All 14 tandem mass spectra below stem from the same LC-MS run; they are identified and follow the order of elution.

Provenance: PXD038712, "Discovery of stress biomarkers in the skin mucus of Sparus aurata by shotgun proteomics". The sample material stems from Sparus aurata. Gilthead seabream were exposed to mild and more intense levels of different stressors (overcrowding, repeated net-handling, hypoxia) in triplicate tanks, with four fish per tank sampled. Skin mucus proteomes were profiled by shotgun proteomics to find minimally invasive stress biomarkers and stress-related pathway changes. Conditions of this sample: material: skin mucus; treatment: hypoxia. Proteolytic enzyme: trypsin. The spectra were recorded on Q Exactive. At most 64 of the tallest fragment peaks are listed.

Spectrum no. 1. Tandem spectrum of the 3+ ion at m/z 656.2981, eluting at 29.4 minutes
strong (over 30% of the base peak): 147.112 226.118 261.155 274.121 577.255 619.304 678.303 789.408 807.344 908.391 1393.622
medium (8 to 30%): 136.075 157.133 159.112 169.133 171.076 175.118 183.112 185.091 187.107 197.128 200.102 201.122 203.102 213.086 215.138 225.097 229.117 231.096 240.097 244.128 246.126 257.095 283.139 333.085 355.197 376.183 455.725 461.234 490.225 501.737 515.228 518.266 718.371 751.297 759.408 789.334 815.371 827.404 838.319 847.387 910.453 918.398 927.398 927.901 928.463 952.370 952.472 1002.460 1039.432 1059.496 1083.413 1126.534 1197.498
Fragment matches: 147.112 [y1 +K]; 261.155 [y2 +N]; 376.183 [y3 +D]; 490.225 [y4 +N]; 577.255 [y5 +S]; 678.303 [y6 +T]; 807.344 [y7 +E]; 908.391 [y8 +T]; 1039.432 [y9 +M]; 1197.498 [y11 +GT]; 1393.622 [y13 +PV]; 847.387 [y16 2+ +GDK]; 927.398 [y17 2+ +C[Carbamidomethyl]]; 274.121 [b2 +LC[Carbamidomethyl]]; 827.404 [b8]; 1059.496 [b10 +TM]; 244.128 [y2-NH3]; 789.334 [y7-H2O]; 918.398 [y17-H2O 2+]; 455.725 [b9-H2O 2+]; 246.126 [a2]; 169.133 [int(PV-CO)]; 197.128 [int(PV)]; 203.102 [int(TE-CO)]; 213.086 [int(TE-H2O)]; 231.096 [int(TE)]; 333.085 [int(C[Carbamidomethyl]GD)]; 355.197 [int(PVGT)]; 927.901 [y17 2+ M+1]
Shortlist:
1. LC[Carbamidomethyl]GDKPVGTMTETSNDNK - firm, 99%
Elemental formula: C78H131N23O32S2
Calculated mass: 1965.8772 Da
Bonds covered: 14 of 17
Protein: Suppressor of tumorigenicity 14 protein homolog (st14a, A0A671XMG9)
Order taken from the database: G3-K5, P6-V7

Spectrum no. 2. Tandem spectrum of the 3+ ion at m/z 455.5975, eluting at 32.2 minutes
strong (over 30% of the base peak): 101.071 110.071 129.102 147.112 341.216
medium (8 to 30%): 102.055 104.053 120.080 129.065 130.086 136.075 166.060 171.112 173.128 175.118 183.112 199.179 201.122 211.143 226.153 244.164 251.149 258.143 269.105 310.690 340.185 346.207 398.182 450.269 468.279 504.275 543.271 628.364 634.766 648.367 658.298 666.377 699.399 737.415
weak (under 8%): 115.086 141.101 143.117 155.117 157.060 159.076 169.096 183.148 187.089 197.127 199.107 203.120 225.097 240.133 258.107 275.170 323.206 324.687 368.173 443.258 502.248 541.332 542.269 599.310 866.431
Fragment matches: 147.112 [y1 +K]; 244.164 [y2 +P]; 341.216 [y3 +P]; 171.112 [y3 2+]; 541.332 [y5 +SL]; 628.364 [y6 +S]; 699.399 [y7 +A]; 226.153 [b2 +KP]; 468.279 [b4 +LE]; 666.377 [b6 +PT]; 737.415 [b7 +A]; 129.102 [y1-H2O]; 130.086 [y1-NH3]; 323.206 [y3-H2O]; 450.269 [b4-H2O]; 648.367 [b6-H2O]; 324.687 [b6-H2O 2+]; 504.275 [b10-NH3 2+]; 340.185 [int(PLE)]; 102.055 [imm. E]
Shortlist:
1. KPLEPTASSLPPK - firm, 99%
Elemental formula: C62H105N15O19
Calculated mass: 1363.7711 Da
Bonds covered: 8 of 12
Protein: Envoplakin-like (LOC115575925, A0A671U1W8)
Order taken from the database: K1-P2, L3-E4, P5-T6, S9-L10

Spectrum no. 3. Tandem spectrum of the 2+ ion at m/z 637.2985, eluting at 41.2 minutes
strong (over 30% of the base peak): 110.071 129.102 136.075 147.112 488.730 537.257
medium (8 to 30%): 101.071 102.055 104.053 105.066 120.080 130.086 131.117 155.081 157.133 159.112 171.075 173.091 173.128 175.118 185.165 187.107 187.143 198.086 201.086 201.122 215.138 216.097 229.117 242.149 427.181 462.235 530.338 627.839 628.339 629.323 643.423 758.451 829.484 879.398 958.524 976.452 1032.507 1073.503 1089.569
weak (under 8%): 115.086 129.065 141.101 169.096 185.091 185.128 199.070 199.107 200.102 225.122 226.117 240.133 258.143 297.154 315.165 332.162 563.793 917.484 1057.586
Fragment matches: 147.112 [y1 +K]; 462.235 [y4 +PSM]; 879.398 [y8]; 976.452 [y9 +P]; 488.730 [y9 2+]; 1073.503 [y10 +P]; 537.257 [y10 2+]; 201.086 [b2 +AE]; 129.102 [y1-H2O]; 130.086 [y1-NH3]; 173.091 [a2]; 240.133 [int(GSI-H2O)]; 258.143 [int(GSI)]; 102.055 [imm. E]; 104.053 [imm. M]
Shortlist:
1. AEPPGSIC[Carbamidomethyl]PSMK - good, 90%
Elemental formula: C53H88N14O18S2
Calculated mass: 1272.5842 Da
Bonds covered: 5 of 11
Order taken from the database: A1-E2, G5-C8, P9-M11
Probable second peptide in the scan: QSVEADIGGLRK, 2+, precursor 636.85. Ions: 216.097 [b2]; 315.165 [b3]; 530.338 [y5]; 643.423 [y6]; 758.451 [y7]; 829.484 [y8]; 958.524 [y9]; 1057.586 [y10]

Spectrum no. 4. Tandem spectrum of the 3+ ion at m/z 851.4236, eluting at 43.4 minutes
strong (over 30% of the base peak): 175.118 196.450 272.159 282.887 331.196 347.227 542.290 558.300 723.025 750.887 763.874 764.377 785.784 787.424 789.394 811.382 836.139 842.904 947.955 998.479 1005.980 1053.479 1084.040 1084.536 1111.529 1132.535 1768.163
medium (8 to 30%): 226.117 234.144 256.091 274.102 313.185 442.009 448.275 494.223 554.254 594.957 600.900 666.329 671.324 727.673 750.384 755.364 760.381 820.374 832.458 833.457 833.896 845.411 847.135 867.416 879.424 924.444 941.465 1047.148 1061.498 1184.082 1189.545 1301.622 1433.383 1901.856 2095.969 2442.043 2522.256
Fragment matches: 234.144 [y2 +SK]; 331.196 [y3 +P]; 542.290 [y5 +PN]; 941.465 [y9]; 750.384 [y14 2+]; 879.424 [y16 2+ +EE]; 947.955 [y17 2+ +H]; 998.479 [y18 2+ +T]; 760.381 [y21 3+ +LGI]; 789.394 [y22 3+ +S]; 274.102 [b3 +GES]; 924.444 [b9]; 1053.479 [b10 +E]; 1005.980 [b19 2+]; 1111.529 [b21 2+ +PN]; 313.185 [y3-H2O]; 256.091 [b3-H2O]; 845.411 [precursor-H2O 3+]; 272.159 [int(GIT)]; 750.887 [y14 2+ M+1]
Shortlist:
1. GESLGITHEEPAPHRPTSNPNPSK - good, 90%
Elemental formula: C108H170N34O38
Calculated mass: 2551.2415 Da
Bonds covered: 11 of 23
Protein: Cysteine and glycine-rich protein 1 (CSRP1, A0A671WEY6)
Order taken from the database: G1-E2, L4-I6, P11-R15, P16-N19, P20-N21, S23-K24

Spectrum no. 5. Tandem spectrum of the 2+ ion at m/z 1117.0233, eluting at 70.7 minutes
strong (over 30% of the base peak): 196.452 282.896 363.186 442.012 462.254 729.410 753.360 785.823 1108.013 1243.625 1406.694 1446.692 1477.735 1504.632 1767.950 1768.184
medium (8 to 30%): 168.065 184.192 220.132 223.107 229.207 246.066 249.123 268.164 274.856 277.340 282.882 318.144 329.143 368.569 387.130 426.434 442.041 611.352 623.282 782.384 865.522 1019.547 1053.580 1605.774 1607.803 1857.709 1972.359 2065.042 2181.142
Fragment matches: 363.186 [y3 +SEK]; 462.254 [y4 +V]; 729.410 [y7 +PGL]; 1243.625 [y11]; 1406.694 [y12 +Y]; 1477.735 [y13 +A]; 1605.774 [y14 +Q]; 249.123 [b2 +FT]; 1504.632 [b12]; 318.144 [b3-H2O]; 1108.013 [precursor-H2O 2+]; 268.164 [int(PGL)]; 329.143 [int(EQA)]; 387.130 [int(PC[Carbamidomethyl]E)]
Shortlist:
1. FTSYEQAYKPC[Carbamidomethyl]EPGLVSEK - good, 90%
Elemental formula: C100H149N23O33S
Calculated mass: 2232.0409 Da
Bonds covered: 8 of 18
Protein: Spectrin beta chain (SPTBN2, A0A671YL46)
Order taken from the database: F1-T2, S3-E5, K9-E12, P13-L15, S17-K19

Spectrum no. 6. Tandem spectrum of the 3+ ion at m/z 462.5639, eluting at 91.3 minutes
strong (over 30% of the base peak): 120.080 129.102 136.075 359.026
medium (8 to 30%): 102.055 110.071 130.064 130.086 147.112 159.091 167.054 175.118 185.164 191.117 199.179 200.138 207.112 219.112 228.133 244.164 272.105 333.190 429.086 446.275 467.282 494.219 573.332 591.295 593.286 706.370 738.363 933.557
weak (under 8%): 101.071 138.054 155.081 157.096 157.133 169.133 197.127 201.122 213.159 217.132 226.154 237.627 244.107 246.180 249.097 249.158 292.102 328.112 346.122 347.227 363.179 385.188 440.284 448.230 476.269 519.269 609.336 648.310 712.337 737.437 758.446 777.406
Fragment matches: 147.112 [y1 +K]; 246.180 [y2 +V]; 347.227 [y3 +T]; 476.269 [y4 +E]; 591.295 [y5 +D]; 738.363 [y6 +F]; 333.190 [b3 +KFG]; 519.269 [b4 +W]; 648.310 [b5 +E]; 129.102 [y1-H2O]; 130.086 [y1-NH3]; 328.112 [int(DET-H2O)]; 346.122 [int(DET)]; 102.055 [imm. E]; 120.080 [imm. F]; 159.091 [imm. W]
Shortlist:
1. KFGWEFDETVK - firm, 99%
Elemental formula: C66H92N14O19
Calculated mass: 1384.6663 Da
Bonds covered: 8 of 10
Protein: thioredoxin-disulfide reductase (NADPH) (TXNRD3, A0A671UZH0)
Order taken from the database: K1-G3
Probable second peptide in the scan: FAIVMMGR, 2+, precursor 462.74. Ions: 175.118 [y1]; 219.112 [b2]; 363.179 [y3]; 494.219 [y4]; 593.286 [y5]; 706.370 [y6]; 777.406 [y7]

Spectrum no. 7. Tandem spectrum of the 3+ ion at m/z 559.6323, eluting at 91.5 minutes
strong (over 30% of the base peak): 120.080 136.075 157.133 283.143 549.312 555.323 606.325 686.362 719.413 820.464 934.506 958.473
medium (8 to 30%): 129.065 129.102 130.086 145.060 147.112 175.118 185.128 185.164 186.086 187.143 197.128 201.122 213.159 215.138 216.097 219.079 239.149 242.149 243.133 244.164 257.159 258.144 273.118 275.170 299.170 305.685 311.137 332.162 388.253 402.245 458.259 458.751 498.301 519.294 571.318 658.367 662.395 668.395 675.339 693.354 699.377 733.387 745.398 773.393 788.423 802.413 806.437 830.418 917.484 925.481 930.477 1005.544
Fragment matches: 147.112 [y1 +K]; 275.170 [y2 +Q]; 388.253 [y3 +L]; 519.294 [y4 +M]; 606.325 [y5 +S]; 719.413 [y6 +L]; 498.301 [b4]; 555.323 [b5 +G]; 686.362 [b6 +M]; 773.393 [b7 +S]; 830.418 [b8 +G]; 958.473 [b9 +Q]; 129.102 [y1-H2O]; 130.086 [y1-NH3]; 257.159 [y2-H2O]; 258.144 [y2-NH3]; 239.149 [b2-NH3]; 120.080 [b2-NH3 2+]; 658.367 [a6]; 745.398 [a7]; 930.477 [a9]; 145.060 [int(SG)]; 186.086 [int(GQ)]; 201.122 [int(LS)]; 215.138 [int(LE-CO)]; 219.079 [int(MS)]; 242.149 [int(QL)]; 243.133 [int(LE)]; 273.118 [int(SGQ)]; 332.162 [int(LSM)]
Shortlist:
1. VRLEGMSGQLSMLQK - firm, 99%
Elemental formula: C70H125N21O22S2
Calculated mass: 1675.8749 Da
Bonds covered: 11 of 14
Protein: Lamin A (LMNA, A0A671W445)
Order taken from the database: V1-E4
Probable second peptide in the scan: LANTGLFNLR, 2+, precursor 559.82. Ions: 175.118 [y1]; 185.128 [b2]; 299.170 [b3]; 402.245 [y3]; 549.312 [y4]; 662.395 [y5]; 820.464 [y7]; 934.506 [y8]; 1005.544 [y9]

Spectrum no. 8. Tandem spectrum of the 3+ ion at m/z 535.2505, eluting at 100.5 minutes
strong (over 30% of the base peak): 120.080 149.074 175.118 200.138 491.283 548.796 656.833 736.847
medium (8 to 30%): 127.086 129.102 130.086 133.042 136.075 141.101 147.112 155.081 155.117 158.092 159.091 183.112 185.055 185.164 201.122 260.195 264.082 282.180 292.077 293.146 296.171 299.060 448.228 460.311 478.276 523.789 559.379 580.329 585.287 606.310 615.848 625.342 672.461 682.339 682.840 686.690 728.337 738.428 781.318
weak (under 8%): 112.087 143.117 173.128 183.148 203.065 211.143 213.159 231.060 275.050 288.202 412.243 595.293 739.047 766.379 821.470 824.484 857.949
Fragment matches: 175.118 [y1 +R]; 478.276 [y4 +GFV]; 625.342 [y5 +F]; 738.428 [y6 +L]; 491.283 [y8 2+ +SR]; 548.796 [y9 2+ +D]; 606.310 [y10 2+ +D]; 656.833 [y11 2+ +T]; 736.847 [y12 2+ +C[Carbamidomethyl]]; 292.077 [b2 +MC[Carbamidomethyl]]; 158.092 [y1-NH3]; 728.337 [y12-NH3 2+]; 264.082 [a2]; 185.055 [int(DS-H2O)]; 203.065 [int(DS)]; 231.060 [int(DD)]; 112.087 [imm. R-NH3]; 120.080 [imm. F]; 133.042 [imm. C(cam)]
Shortlist:
1. MC[Carbamidomethyl]TDDSRLFGFVR - firm, 99%
Elemental formula: C68H106N20O21S2
Calculated mass: 1602.7283 Da
Bonds covered: 9 of 12
Protein: Coactosin-like protein (COTL1, A0A671UQZ4)
Order taken from the database: S6-R7, G10-V12
Probable second peptide in the scan: KHDNGDNFLVTVLK, 3+, precursor 533.95. Ions: 147.112 [y1]; 260.195 [y2]; 460.311 [y4]; 559.379 [y5]; 672.461 [y6]; 781.318 [b7]

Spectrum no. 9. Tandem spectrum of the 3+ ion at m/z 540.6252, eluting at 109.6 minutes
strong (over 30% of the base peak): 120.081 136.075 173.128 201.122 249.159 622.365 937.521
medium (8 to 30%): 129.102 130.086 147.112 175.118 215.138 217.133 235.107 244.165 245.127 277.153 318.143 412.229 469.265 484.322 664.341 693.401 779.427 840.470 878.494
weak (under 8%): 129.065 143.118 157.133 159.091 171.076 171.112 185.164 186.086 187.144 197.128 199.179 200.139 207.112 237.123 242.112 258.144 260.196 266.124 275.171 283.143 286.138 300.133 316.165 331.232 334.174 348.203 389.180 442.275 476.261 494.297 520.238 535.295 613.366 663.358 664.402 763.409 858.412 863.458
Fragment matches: 147.112 [y1 +K]; 275.171 [y2 +Q]; 412.229 [y3 +H]; 622.365 [y5 +PL]; 693.401 [y6 +A]; 840.470 [y7 +F]; 937.521 [y8 +P]; 469.265 [y8 2+]; 277.153 [b2 +LY]; 129.102 [y1-H2O]; 130.086 [y1-NH3]; 258.144 [y2-NH3]; 664.341 [b12-H2O 2+]; 249.159 [a2]; 207.112 [int(FS-CO)]; 217.133 [int(PF-CO)]; 235.107 [int(FS)]; 245.127 [int(PF)]; 266.124 [int(HQ)]; 316.165 [int(APF)]; 348.203 [int(PLH)]; 476.261 [int(PLHQ)]; 663.358 [int(PFAPLH)]; 120.081 [imm. F]; 136.075 [imm. Y]
Shortlist:
1. LYFSTAPFAPLHQK - firm, 99%
Elemental formula: C79H114N18O19
Calculated mass: 1618.8508 Da
Bonds covered: 8 of 13
Protein: Nuclear pore complex protein Nup155 (NUP155, A0A671YH61)
Order taken from the database: L1-Y2, F3-A6, P10-L11
Probable second peptide in the scan: SLVDAVYALK, 2+, precursor 539.81. Ions: 201.122 [b2]; 260.196 [y2]; 331.232 [y3]; 494.297 [y4]; 664.402 [y6]; 779.427 [y7]; 878.494 [y8]

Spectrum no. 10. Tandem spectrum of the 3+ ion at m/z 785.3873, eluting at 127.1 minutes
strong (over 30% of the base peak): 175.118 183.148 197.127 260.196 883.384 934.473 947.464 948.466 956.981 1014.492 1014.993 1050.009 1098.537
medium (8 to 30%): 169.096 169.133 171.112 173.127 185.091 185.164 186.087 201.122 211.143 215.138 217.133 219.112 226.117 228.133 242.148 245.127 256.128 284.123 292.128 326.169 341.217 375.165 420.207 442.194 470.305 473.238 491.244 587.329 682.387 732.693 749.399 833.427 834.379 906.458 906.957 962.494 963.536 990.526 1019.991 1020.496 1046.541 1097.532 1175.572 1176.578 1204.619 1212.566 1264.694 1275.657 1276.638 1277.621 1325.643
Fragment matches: 260.196 [y2 +LK]; 962.494 [y9]; 906.458 [y16 2+]; 956.981 [y17 2+ +T]; 1014.492 [y18 2+ +D]; 1050.009 [y19 2+ +A]; 1098.537 [y20 2+ +P]; 732.693 [y20 3+]; 256.128 [b3 +TGP]; 442.194 [b5 +AD]; 473.238 [y9-NH3 2+]; 948.466 [y17-NH3 2+]; 228.133 [a3]; 226.117 [int(GPA)]; 242.148 [int(AGI)]; 284.123 [int(PAD)]; 906.957 [y16 2+ M+1]; 1014.993 [y18 2+ M+1]
Shortlist:
1. TGPADTFNDRVFASEMNAGILK - good, 90%
Elemental formula: C102H160N28O34S
Calculated mass: 2353.1372 Da
Bonds covered: 7 of 21
Protein: Leucine--tRNA ligase, cytoplasmic (LARS1, A0A671UWT6)
Order taken from the database: T1-G2, F7-A13, S14-I20, L21-K22

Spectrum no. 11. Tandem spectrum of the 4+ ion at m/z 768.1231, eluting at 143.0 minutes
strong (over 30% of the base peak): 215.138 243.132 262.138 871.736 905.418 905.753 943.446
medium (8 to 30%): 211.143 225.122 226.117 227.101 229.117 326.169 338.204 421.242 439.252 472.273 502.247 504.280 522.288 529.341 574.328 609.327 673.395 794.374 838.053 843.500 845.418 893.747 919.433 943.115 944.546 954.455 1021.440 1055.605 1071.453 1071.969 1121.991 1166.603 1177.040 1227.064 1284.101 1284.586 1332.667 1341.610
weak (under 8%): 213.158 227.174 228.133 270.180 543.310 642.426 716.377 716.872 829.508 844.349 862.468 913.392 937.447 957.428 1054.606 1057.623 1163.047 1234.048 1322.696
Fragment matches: 262.138 [y2 +DK]; 472.273 [y4 +PI]; 543.310 [y5 +A]; 609.327 [y10 2+]; 1332.667 [y11 +D]; 716.377 [y12 2+ +V]; 845.418 [y14 2+ +EE]; 794.374 [y20 3+]; 838.053 [y21 3+ +M]; 871.736 [y22 3+ +T]; 905.418 [y23 3+ +T]; 943.115 [y24 3+ +L]; 243.132 [b2 +EL]; 225.122 [b2-H2O]; 338.204 [b3-H2O]; 439.252 [b4-H2O]; 215.138 [a2]; 211.143 [int(PI)]; 227.174 [int(LL)]; 229.117 [int(EV)]; 326.169 [int(PID)]; 716.872 [y12 2+ M+1]; 905.753 [y23 3+ M+1]; 943.446 [y24 3+ M+1]
Shortlist:
1. ELLTTMGDRFTDEEVDELFREAPIDK - good, 90%
Elemental formula: C133H209N33O48S
Calculated mass: 3068.4648 Da
Bonds covered: 12 of 25
Order taken from the database: E1-L2, G7-D12, E17-E21, P23-I24, D25-K26

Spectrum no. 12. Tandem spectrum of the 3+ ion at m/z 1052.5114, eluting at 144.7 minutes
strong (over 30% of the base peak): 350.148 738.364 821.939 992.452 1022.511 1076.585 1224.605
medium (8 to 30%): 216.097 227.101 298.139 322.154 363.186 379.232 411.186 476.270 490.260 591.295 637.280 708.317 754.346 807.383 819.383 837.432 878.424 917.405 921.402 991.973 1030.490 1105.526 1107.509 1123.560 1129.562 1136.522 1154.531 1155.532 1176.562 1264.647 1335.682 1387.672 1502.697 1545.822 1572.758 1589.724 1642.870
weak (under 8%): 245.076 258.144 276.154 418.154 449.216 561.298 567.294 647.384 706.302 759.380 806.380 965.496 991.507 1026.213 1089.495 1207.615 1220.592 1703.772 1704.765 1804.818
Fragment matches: 276.154 [y2 +EK]; 363.186 [y3 +S]; 476.270 [y4 +L]; 591.295 [y5 +D]; 738.364 [y6 +F]; 837.432 [y7 +V]; 965.496 [y8 +Q]; 1022.511 [y9 +G]; 1123.560 [y10 +T]; 1224.605 [y11 +T]; 1387.672 [y12 +Y]; 1502.697 [y13 +D]; 1589.724 [y14 +S]; 1703.772 [y15 +N]; 1804.818 [y16 +T]; 350.148 [b2 +YW]; 449.216 [b3 +V]; 258.144 [y2-H2O]; 759.380 [b6-H2O]; 1107.509 [b10-H2O]; 1220.592 [b11-H2O]; 322.154 [a2]; 418.154 [int(TNSD)]; 1704.765 [y15 M+1]
Shortlist:
1. YWVNTLSSSSLLTNSDYTTGQVFDLSEK - firm, 99%
Elemental formula: C140H211N33O50
Calculated mass: 3154.4983 Da
Bonds covered: 17 of 27
Protein: COP9 signalosome complex subunit 5 (COPS5, A0A671YMD8)
Order taken from the database: Y1-W2, N4-L12, E27-K28

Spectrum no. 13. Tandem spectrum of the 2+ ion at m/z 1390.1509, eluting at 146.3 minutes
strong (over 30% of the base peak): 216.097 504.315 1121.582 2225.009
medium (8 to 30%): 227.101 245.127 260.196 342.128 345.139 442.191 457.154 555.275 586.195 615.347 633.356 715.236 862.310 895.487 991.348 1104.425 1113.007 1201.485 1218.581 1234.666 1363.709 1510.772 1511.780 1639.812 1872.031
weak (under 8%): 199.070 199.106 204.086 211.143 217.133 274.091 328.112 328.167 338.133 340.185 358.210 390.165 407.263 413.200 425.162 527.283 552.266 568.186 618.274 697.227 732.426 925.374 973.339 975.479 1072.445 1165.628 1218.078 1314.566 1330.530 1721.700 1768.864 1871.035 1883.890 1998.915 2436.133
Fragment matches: 260.196 [y2 +LK]; 407.263 [y3 +F]; 504.315 [y4 +P]; 633.356 [y5 +E]; 732.426 [y6 +V]; 895.487 [y7 +Y]; 1121.582 [y9 +PE]; 1234.666 [y10 +L]; 1363.709 [y11 +E]; 1510.772 [y12 +F]; 1639.812 [y13 +E]; 1768.864 [y14 +E]; 1883.890 [y15 +D]; 1998.915 [y16 +D]; 2225.009 [y18 +PE]; 1113.007 [y18 2+]; 1218.078 [y20 2+ +PL]; 216.097 [b2 +SQ]; 345.139 [b3 +E]; 442.191 [b4 +P]; 555.275 [b5 +L]; 615.347 [y5-H2O]; 199.070 [b2-NH3]; 328.112 [b3-NH3]; 425.162 [b4-NH3]; 527.283 [a5]; 199.106 [int(EP-CO)]; 211.143 [int(PL)]; 217.133 [int(PF-CO)]; 227.101 [int(EP)]; 245.127 [int(PF)]; 340.185 [int(EPL)]; 342.128 [int(PED)]; 358.210 [int(PFL)]; 390.165 [int(PEY)]; 457.154 [int(PEDD)]; 552.266 [int(PLPED)]; 586.195 [int(PEDDE)]; 618.274 [int(PEYVE)]; 715.236 [int(PEDDEE)]; 1218.581 [y20 2+ M+1]; 1511.780 [y12 M+1]
Shortlist:
1. SQEPLPEDDEEFELPEYVEPFLK - firm, 99%
Elemental formula: C127H183N25O45
Calculated mass: 2778.2800 Da
Bonds covered: 18 of 22
Protein: Pre-mRNA-processing-splicing factor 8 (PRPF8, A0A671XKY5)
Order taken from the database: S1-Q2, P6-E7, P15-E16, L22-K23

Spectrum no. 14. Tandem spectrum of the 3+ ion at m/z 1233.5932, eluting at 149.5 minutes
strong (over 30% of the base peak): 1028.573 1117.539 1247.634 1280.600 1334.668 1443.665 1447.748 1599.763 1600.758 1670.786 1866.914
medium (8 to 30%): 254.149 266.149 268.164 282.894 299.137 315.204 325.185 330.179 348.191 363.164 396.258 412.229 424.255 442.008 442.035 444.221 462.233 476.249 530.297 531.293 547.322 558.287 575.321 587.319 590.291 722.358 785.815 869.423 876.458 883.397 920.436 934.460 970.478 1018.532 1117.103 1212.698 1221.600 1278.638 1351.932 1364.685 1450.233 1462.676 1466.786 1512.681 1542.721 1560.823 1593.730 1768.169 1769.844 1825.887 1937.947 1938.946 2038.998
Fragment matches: 412.229 [y4]; 722.358 [y6 +FY]; 869.423 [y7 +F]; 970.478 [y8 +T]; 1117.539 [y9 +F]; 1280.600 [y10 +Y]; 1443.665 [y11 +Y]; 1542.721 [y12 +V]; 1599.763 [y13 +G]; 1670.786 [y14 +A]; 1769.844 [y15 +V]; 1866.914 [y16 +P]; 1937.947 [y17 +A]; 2038.998 [y18 +T]; 348.191 [b3 +VFT]; 462.233 [b4 +N]; 575.321 [b5 +I]; 330.179 [b3-H2O]; 444.221 [b4-H2O]; 558.287 [b5-NH3]; 547.322 [a5]; 268.164 [int(APV)]; 325.185 [int(PVAG)]; 363.164 [int(FTN)]; 424.255 [int(PVAGV)]; 476.249 [int(FTNI)]; 587.319 [int(PVAGVY)]; 1600.758 [y13 M+1]; 1938.946 [y17 M+1]
Shortlist:
1. VFTNIGDAYDSSSGVFTAPVAGVYYFTFFYHAGK - firm, 99%
Elemental formula: C177H240N38O50
Calculated mass: 3697.7406 Da
Bonds covered: 17 of 33
Protein: Complement C1q-like protein 4 (LOC115589657, A0A671VUY3)
Order taken from the database: V1-T3, G6-F16, F29-Y30, H31-K34